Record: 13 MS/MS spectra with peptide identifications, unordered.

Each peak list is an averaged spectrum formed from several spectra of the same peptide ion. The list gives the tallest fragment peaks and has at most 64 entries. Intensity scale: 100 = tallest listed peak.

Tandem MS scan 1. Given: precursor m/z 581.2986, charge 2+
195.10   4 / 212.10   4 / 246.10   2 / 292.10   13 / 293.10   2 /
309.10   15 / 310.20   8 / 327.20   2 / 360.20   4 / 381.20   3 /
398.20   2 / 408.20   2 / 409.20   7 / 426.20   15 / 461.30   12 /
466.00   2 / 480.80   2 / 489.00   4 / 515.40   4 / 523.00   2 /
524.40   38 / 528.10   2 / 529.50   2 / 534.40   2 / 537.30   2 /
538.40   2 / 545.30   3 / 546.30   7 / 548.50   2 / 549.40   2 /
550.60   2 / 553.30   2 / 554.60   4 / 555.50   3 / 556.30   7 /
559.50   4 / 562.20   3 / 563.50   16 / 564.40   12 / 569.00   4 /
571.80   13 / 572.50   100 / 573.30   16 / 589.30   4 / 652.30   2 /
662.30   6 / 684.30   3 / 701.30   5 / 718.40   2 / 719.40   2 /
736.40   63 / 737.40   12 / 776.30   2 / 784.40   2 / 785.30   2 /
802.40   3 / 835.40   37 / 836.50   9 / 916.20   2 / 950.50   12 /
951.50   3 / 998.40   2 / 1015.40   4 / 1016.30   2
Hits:
  NPDVFQTNVK (prob. 0.99)
PTMs: none
Theoretical neutral mass: 1160.5826 Da
Taxon: Schizosaccharomyces pombe
Assignments: b2-NH3 at 195.10, b2 at 212.10, b3-H2O at 309.10, b3 at 327.20, y3 at 360.20, a4 at 398.20, b4-H2O at 408.20, b4-NH3 at 409.20, b4 at 426.20, y4 at 461.30, y9^2 at 524.40, a5 at 545.30, b5-NH3 at 556.30, precursor-H2O^2 at 572.50, y5 at 589.30, b6-NH3 at 684.30, b6 at 701.30, y6 at 736.40, y6 13C at 737.40, b7-H2O at 784.40, b7-NH3 at 785.30, b7 at 802.40, y7 at 835.40, y7 13C at 836.50, y8 at 950.50, y8 13C at 951.50, b9-NH3 at 998.40, b9 at 1015.40, b9 13C at 1016.30

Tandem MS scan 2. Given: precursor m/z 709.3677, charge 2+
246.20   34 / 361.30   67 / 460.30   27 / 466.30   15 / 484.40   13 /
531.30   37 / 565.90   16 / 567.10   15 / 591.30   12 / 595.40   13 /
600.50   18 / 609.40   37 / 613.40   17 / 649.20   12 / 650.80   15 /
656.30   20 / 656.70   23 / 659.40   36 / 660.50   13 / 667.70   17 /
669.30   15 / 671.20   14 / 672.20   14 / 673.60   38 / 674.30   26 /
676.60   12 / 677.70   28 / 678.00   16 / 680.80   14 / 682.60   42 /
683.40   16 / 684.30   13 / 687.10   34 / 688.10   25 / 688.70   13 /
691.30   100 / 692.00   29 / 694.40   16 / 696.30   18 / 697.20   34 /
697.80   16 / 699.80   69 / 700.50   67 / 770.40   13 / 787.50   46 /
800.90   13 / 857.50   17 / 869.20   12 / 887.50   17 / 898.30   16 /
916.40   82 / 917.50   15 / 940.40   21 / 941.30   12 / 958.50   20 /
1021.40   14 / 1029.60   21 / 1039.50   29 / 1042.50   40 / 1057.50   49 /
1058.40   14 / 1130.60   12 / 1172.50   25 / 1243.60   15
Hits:
  SLSTLEQQAVDAR (prob. 0.99)
PTMs: none
Theoretical neutral mass: 1416.7209 Da
Taxon: Schizosaccharomyces pombe
Assignments: y2 at 246.20, y3 at 361.30, y4 at 460.30, b5-H2O at 484.40, y5 at 531.30, y10^2 at 565.90, y11^2 at 609.40, b6-H2O at 613.40, y6 at 659.40, y6 13C at 660.50, precursor-H2O^2 at 700.50, y7-NH3 at 770.40, y7 at 787.50, b8 at 887.50, y8 at 916.40, y8 13C at 917.50, b9-H2O at 940.40, b9-H2O 13C at 941.30, b9 at 958.50, y9 at 1029.60, b10-H2O at 1039.50, b10 at 1057.50, b10 13C at 1058.40, y10 at 1130.60, b11 at 1172.50, b12 at 1243.60

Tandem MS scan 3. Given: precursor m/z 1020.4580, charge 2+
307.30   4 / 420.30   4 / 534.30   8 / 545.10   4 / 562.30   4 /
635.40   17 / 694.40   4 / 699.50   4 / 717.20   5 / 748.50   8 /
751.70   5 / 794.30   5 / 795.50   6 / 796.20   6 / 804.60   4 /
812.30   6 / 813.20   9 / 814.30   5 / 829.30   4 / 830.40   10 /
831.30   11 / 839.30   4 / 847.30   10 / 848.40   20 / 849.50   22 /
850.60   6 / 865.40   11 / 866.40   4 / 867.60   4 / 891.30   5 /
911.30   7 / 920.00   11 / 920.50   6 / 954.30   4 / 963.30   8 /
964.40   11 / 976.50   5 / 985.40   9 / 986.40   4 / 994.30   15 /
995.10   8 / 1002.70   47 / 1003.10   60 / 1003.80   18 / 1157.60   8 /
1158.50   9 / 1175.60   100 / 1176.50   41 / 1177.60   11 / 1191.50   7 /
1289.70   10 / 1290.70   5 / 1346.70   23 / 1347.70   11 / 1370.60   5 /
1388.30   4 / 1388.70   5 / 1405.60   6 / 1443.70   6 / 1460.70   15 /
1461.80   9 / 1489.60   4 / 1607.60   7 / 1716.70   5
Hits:
  NSGSSFNGNPNDTLTNLC(cam)K (prob. 0.99)
PTMs: carbamidomethylation on C18
Theoretical neutral mass: 2038.9014 Da
Taxon: Schizosaccharomyces pombe
Assignments: y2 at 307.30, y3 at 420.30, y4 at 534.30, b6-H2O at 562.30, y5 at 635.40, b7 at 694.40, y6 at 748.50, y14-H2O^2 at 795.50, y14^2 at 804.60, b9-H2O at 847.30, b9-NH3 at 848.40, y7 at 849.50, y7 13C at 850.60, b9 at 865.40, b9 13C at 866.40, y17^2 at 920.00, y8 at 964.40, y10-H2O at 1157.60, y10-NH3 at 1158.50, y10 at 1175.60, y10 13C at 1176.50, b12 at 1191.50, y11 at 1289.70, y11 13C at 1290.70, y12 at 1346.70, y12 13C at 1347.70, b14-NH3 at 1388.70, b14 at 1405.60, y13-NH3 at 1443.70, y13 at 1460.70, y13 13C at 1461.80, b15-NH3 at 1489.60, b17-NH3 at 1716.70

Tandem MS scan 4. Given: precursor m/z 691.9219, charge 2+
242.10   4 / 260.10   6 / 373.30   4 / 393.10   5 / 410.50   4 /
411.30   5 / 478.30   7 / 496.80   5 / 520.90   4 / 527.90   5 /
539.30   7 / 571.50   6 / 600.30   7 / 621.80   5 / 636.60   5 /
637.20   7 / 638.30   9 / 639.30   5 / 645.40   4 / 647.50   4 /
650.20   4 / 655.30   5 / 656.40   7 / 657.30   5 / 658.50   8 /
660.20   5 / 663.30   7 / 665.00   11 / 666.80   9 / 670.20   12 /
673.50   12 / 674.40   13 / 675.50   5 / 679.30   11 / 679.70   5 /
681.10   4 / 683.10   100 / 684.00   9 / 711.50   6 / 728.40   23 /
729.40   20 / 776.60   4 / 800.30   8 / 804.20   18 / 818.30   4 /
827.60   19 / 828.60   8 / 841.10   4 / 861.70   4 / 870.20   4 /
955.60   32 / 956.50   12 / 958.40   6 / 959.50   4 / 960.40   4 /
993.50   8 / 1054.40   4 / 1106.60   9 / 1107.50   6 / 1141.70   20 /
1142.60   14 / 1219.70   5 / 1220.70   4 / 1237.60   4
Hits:
  QISVQVQNLILK (prob. 0.99)
PTMs: none
Theoretical neutral mass: 1381.8293 Da
Taxon: Schizosaccharomyces pombe
Assignments: y2 at 260.10, y3 at 373.30, b4-NH3 at 411.30, y8^2 at 478.30, y9^2 at 527.90, b5-NH3 at 539.30, y10^2 at 571.50, y5 at 600.30, b6-NH3 at 638.30, b6-NH3 13C at 639.30, b6 at 655.30, precursor-H2O^2 at 683.10, y6-NH3 at 711.50, y6 at 728.40, y7 at 827.60, y7 13C at 828.60, y8 at 955.60, y8 13C at 956.50, b9-NH3 at 993.50, b10-NH3 at 1106.60, b10-NH3 13C at 1107.50, y10 at 1141.70, y10 13C at 1142.60, b11-NH3 at 1219.70, b11-NH3 13C at 1220.70

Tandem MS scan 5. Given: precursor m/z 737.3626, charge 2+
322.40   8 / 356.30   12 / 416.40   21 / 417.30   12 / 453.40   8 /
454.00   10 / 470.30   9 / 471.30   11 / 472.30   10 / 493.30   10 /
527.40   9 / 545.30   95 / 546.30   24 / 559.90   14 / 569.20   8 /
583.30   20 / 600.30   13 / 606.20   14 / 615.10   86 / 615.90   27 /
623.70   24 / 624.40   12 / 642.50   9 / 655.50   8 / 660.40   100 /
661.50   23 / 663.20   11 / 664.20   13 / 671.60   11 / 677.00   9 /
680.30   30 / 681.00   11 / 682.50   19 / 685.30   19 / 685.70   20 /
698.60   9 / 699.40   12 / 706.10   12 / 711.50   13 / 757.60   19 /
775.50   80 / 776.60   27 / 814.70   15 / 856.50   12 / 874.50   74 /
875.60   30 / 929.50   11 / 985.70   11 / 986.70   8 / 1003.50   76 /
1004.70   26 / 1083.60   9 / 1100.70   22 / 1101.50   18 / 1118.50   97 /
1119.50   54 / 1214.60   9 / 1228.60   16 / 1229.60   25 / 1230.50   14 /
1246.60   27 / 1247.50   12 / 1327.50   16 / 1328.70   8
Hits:
  NLQDEVDDERLK (prob. 0.99)
PTMs: none
Theoretical neutral mass: 1472.7107 Da
Taxon: Schizosaccharomyces pombe
Assignments: b3 at 356.30, y3 at 416.40, b4 at 471.30, y4 at 545.30, y4 13C at 546.30, y9^2 at 559.90, b5-NH3 at 583.30, b5 at 600.30, y5 at 660.40, y5 13C at 661.50, y11^2 at 680.30, b6 at 699.40, y6 at 775.50, y6 13C at 776.60, y7-H2O at 856.50, y7 at 874.50, y7 13C at 875.60, b8 at 929.50, y8 at 1003.50, y9 at 1118.50, y9 13C at 1119.50, b10 at 1214.60, y10-H2O at 1228.60, y10-NH3 at 1229.60, y10-NH3 13C at 1230.50, y10 at 1246.60, y10 13C at 1247.50, b11 at 1327.50, b11 13C at 1328.70

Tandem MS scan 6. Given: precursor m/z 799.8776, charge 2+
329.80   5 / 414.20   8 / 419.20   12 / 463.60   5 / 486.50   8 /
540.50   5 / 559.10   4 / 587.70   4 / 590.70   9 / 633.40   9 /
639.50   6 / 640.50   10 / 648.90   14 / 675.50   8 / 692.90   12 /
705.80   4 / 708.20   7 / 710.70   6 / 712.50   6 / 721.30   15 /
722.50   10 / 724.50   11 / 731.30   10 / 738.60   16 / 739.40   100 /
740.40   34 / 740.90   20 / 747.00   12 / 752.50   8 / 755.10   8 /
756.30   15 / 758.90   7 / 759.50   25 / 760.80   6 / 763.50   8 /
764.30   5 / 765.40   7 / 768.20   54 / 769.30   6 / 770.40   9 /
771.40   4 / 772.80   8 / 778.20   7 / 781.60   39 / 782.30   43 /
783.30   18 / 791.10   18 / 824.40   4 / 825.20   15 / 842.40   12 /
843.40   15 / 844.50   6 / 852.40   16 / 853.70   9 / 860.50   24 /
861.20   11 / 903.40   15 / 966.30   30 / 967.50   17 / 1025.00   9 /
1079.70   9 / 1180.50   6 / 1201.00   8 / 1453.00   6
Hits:
  STDDTINLPM(ox)NPHK (prob. 0.99)
PTMs: oxidation on M10
Theoretical neutral mass: 1597.7406 Da
Taxon: Schizosaccharomyces pombe
Assignments: b4 at 419.20, y9^2 at 540.50, b6 at 633.40, y11-H2O^2 at 639.50, y12^2 at 705.80, y6-H2O at 721.30, y6 at 739.40, y6 13C at 740.40, y13^2 at 756.30, precursor-H2O^2 at 791.10, b8-H2O at 842.40, b8-NH3 at 843.40, b8-NH3 13C at 844.50, y7 at 852.40, b8 at 860.50, y8 at 966.30, y9 at 1079.70, y10 at 1180.50

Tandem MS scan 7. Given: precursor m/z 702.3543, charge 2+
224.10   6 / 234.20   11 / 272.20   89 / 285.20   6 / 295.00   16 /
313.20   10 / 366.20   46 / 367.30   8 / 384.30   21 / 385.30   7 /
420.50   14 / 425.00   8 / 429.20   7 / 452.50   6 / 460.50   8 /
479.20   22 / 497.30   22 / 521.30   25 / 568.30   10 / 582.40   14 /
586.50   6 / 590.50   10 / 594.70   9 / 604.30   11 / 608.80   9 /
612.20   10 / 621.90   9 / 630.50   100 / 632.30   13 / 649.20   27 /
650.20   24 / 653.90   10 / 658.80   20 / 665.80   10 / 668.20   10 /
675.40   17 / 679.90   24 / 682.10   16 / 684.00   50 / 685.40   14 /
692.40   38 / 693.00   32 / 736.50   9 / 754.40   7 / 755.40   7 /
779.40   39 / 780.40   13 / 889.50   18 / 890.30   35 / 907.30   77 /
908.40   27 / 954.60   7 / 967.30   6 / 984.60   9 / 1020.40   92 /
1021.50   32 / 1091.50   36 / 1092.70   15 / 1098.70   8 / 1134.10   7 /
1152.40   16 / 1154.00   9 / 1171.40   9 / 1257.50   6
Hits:
  SGPAAIQEETSVSK (prob. 0.99)
PTMs: none
Theoretical neutral mass: 1402.6940 Da
Taxon: Schizosaccharomyces pombe
Assignments: b3-H2O at 224.10, y2 at 234.20, a4 at 285.20, b4-H2O at 295.00, b4 at 313.20, b5-H2O at 366.20, b5-H2O 13C at 367.30, b5 at 384.30, b5 13C at 385.30, b6-H2O at 479.20, b6 at 497.30, y5 at 521.30, y12^2 at 630.50, y6-H2O at 632.30, y13^2 at 658.80, precursor-H2O^2 at 693.00, b8 at 754.40, y7 at 779.40, y7 13C at 780.40, y8-H2O at 889.50, y8 at 907.30, y8 13C at 908.40, b10-NH3 at 967.30, b10 at 984.60, y9 at 1020.40, y9 13C at 1021.50, y10 at 1091.50, y10 13C at 1092.70, b12-H2O at 1152.40, b13 at 1257.50

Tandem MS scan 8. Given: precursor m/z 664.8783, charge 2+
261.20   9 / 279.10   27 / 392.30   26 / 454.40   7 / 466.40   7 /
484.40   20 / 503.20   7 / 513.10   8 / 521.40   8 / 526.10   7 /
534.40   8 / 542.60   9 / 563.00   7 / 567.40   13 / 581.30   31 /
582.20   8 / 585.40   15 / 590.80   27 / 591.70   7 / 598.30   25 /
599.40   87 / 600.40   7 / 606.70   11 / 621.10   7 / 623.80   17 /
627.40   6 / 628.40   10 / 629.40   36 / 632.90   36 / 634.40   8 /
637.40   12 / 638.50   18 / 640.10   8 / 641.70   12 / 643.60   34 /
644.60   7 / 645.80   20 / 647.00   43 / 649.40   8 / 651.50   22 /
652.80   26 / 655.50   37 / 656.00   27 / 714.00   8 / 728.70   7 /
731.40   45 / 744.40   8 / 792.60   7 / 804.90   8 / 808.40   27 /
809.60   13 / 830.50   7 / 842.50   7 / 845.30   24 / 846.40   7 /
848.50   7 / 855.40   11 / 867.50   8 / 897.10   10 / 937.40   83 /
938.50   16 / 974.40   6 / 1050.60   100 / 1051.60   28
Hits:
  KILENPLEIM(ox)L (prob. 0.99)
PTMs: oxidation on M10
Theoretical neutral mass: 1327.7421 Da
Taxon: Schizosaccharomyces pombe
Assignments: y2-H2O at 261.20, y2 at 279.10, y3 at 392.30, b4-H2O at 466.40, b4 at 484.40, y4-H2O at 503.20, y4 at 521.40, b5-NH3 at 581.30, b5-NH3 13C at 582.20, b5 at 598.30, b10^2 at 599.40, y5 at 634.40, precursor-H2O^2 at 655.50, y6 at 731.40, b7 at 808.40, b7 13C at 809.60, y7 at 845.30, y7 13C at 846.40, b8 at 937.40, b8 13C at 938.50, y8 at 974.40, b9 at 1050.60, b9 13C at 1051.60

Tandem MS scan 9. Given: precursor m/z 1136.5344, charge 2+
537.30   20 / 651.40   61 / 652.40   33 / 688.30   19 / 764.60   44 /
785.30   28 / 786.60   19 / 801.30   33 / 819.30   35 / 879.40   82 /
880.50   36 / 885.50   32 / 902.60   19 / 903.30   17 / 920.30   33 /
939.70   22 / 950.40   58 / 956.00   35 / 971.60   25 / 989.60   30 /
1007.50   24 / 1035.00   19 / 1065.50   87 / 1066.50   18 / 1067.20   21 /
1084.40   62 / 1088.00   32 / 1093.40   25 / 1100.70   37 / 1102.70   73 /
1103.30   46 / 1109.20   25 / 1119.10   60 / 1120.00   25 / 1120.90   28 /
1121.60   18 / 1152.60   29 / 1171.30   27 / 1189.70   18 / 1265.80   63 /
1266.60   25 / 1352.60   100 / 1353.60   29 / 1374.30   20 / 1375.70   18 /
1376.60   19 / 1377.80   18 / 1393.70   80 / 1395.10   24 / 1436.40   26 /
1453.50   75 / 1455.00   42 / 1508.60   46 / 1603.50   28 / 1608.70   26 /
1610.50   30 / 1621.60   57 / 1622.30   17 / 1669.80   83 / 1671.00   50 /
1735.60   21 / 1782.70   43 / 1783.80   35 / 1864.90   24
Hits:
  NFDIISETSLSDADLNEFNK (prob. 0.99)
PTMs: none
Theoretical neutral mass: 2271.0543 Da
Taxon: Schizosaccharomyces pombe
Assignments: y4 at 537.30, y5 at 651.40, y5 13C at 652.40, y6 at 764.60, b7-H2O at 801.30, b7 at 819.30, y7 at 879.40, y7 13C at 880.50, b8-H2O at 902.60, b8-NH3 at 903.30, b8 at 920.30, y8 at 950.40, b9 at 1007.50, y9 at 1065.50, y9 13C at 1066.50, y10 at 1152.60, b11-H2O at 1189.70, y11 at 1265.80, y12 at 1352.60, y12 13C at 1353.60, b13-H2O at 1375.70, b13-NH3 at 1376.60, b13 at 1393.70, y13 at 1453.50, b14 at 1508.60, b15 at 1621.60, y15 at 1669.80, y15 13C at 1671.00, b16 at 1735.60, y16 at 1782.70, y16 13C at 1783.80, b17 at 1864.90

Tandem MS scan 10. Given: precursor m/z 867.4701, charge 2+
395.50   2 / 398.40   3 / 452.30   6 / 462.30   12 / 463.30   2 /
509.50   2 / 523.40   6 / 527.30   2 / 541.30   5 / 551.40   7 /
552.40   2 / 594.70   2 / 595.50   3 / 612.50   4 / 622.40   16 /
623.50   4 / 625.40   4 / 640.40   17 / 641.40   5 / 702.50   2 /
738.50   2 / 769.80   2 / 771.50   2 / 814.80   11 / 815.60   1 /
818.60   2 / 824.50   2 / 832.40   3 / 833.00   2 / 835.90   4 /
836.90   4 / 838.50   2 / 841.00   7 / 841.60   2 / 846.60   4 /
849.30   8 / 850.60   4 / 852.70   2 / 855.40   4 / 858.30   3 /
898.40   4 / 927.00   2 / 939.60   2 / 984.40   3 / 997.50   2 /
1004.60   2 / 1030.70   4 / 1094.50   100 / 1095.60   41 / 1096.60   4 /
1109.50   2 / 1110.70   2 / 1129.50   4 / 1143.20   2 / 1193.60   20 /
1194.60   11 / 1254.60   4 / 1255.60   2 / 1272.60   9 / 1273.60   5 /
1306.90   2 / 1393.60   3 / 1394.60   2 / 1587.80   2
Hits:
  LGVASLVPVC(cam)IYPAM(ox)K (prob. 0.99)
PTMs: carbamidomethylation on C10 and oxidation on M15
Theoretical neutral mass: 1732.9256 Da
Taxon: Schizosaccharomyces pombe
Assignments: y4 at 462.30, y4 13C at 463.30, b6-H2O at 523.40, b6 at 541.30, a7 at 612.50, b7-H2O at 622.40, b7-H2O 13C at 623.50, y5 at 625.40, b7 at 640.40, b7 13C at 641.40, y7 at 898.40, y9 at 1094.50, y9 13C at 1095.60, b11 at 1109.50, b11 13C at 1110.70, y10 at 1193.60, y10 13C at 1194.60, b12-H2O at 1254.60, b12-H2O 13C at 1255.60, b12 at 1272.60, b12 13C at 1273.60, y12 at 1393.60, y12 13C at 1394.60, b15 at 1587.80

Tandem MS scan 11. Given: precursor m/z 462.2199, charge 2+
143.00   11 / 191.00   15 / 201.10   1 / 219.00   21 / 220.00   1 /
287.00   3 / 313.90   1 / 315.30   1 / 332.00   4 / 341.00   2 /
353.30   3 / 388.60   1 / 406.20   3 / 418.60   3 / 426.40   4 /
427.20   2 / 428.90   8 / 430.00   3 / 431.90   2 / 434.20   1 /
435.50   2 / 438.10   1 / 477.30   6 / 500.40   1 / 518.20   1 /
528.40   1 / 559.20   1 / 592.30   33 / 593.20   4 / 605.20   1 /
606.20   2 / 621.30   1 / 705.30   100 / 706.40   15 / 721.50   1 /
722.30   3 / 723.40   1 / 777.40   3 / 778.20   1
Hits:
  SMLDAC(cam)VK (prob. 0.99)
PTMs: carbamidomethylation on C6
Theoretical neutral mass: 922.4252 Da
Taxon: Schizosaccharomyces pombe
Assignments: a2 at 191.00, b2 at 219.00, b3 at 332.00, y6^2 at 353.30, y3 at 406.20, y7^2 at 418.60, y4 at 477.30, y5 at 592.30, y5 13C at 593.20, y6 at 705.30, y6 13C at 706.40, b7 at 777.40

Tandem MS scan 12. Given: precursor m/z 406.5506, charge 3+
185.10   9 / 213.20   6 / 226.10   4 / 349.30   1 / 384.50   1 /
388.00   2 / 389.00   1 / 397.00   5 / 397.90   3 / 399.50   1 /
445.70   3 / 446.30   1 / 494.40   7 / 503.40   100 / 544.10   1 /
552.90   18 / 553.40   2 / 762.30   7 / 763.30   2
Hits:
  LVDKPSNDTTK (prob. 0.99)
PTMs: none
Theoretical neutral mass: 1216.6299 Da
Taxon: Schizosaccharomyces pombe
Assignments: a2 at 185.10, b2 at 213.20, y8^2 at 445.70, y9-H2O^2 at 494.40, y9^2 at 503.40, y10^2 at 552.90, b5 at 553.40, y7 at 762.30, y7 13C at 763.30

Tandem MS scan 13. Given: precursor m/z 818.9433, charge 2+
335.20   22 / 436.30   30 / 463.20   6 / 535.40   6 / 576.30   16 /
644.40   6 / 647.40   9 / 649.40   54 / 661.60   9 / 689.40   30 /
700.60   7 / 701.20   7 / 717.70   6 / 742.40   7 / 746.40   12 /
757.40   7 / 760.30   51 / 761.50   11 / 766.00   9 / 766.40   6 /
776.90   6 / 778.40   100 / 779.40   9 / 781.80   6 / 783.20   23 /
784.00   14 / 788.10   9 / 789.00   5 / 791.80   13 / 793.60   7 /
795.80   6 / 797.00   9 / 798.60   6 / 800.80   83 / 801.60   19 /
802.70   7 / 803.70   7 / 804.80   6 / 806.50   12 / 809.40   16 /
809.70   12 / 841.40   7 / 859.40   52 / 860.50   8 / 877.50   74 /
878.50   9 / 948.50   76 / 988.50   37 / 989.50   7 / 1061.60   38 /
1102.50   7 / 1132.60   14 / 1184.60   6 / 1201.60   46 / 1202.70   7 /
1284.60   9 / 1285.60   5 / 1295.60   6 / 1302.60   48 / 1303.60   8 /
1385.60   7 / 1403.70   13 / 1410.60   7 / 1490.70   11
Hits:
  LLDYALAVENVTTSK (prob. 0.99)
PTMs: none
Theoretical neutral mass: 1635.8720 Da
Taxon: Schizosaccharomyces pombe
Assignments: y3 at 335.20, y4 at 436.30, y5 at 535.40, b5 at 576.30, y6 at 649.40, b6 at 689.40, b7-H2O at 742.40, b7 at 760.30, y7 at 778.40, y7 13C at 779.40, precursor-H2O^2 at 809.70, b8-H2O at 841.40, b8 at 859.40, b8 13C at 860.50, y8 at 877.50, y8 13C at 878.50, y9 at 948.50, b9 at 988.50, b9 13C at 989.50, y10 at 1061.60, b10 at 1102.50, y11 at 1132.60, b11-NH3 at 1184.60, b11 at 1201.60, b11 13C at 1202.70, b12-H2O at 1284.60, y12 at 1295.60, b12 at 1302.60, b12 13C at 1303.60, b13-H2O at 1385.60, b13 at 1403.70, y13 at 1410.60, b14 at 1490.70

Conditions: Sampled organism(s): Schizosaccharomyces pombe. Fragmentation mode: CID. The fragment scans are low resolution (about ±0.5 m/z).